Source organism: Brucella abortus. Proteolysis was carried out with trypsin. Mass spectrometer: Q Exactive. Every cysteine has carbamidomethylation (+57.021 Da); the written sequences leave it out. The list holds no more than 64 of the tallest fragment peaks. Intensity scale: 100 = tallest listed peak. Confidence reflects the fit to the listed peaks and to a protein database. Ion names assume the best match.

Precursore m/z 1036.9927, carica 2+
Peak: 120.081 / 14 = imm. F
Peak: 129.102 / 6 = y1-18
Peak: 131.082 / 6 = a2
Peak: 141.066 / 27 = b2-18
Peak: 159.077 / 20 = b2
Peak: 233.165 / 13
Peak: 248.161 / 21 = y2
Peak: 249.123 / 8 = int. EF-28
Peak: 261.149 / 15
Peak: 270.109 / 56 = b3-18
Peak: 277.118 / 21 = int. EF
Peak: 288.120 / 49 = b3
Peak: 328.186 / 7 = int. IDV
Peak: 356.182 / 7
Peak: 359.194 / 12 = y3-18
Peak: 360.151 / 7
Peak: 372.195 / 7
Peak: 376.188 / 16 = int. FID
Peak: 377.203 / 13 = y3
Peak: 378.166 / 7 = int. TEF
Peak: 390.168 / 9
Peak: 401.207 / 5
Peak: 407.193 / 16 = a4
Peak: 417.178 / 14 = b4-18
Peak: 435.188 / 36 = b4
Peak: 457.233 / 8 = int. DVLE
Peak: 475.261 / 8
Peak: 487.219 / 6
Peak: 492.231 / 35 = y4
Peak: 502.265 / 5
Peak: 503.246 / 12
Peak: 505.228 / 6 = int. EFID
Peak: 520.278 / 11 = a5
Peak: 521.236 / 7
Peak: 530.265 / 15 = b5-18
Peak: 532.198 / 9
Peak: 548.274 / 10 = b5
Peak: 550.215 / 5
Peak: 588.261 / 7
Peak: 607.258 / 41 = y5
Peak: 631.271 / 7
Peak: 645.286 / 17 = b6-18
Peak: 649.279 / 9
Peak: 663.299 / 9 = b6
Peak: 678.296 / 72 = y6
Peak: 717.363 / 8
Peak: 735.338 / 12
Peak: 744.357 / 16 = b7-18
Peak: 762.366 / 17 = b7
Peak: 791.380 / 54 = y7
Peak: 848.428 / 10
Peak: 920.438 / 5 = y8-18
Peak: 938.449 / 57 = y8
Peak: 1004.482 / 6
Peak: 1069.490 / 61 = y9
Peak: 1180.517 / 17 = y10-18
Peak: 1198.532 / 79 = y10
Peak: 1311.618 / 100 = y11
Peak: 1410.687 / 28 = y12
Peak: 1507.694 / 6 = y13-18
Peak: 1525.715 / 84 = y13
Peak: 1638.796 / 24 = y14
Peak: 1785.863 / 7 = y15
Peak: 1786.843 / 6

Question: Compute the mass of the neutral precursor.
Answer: By the relation M = (m/z − 1.00728) × 2, M is 2071.971 Da.

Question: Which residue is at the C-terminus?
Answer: It is lysine (K).

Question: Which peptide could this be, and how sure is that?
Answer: GTEFIDVLEMFLADDETK
Confidence in the match: 99%

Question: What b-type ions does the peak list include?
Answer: b2, b3, b4, b5, b6 and b7.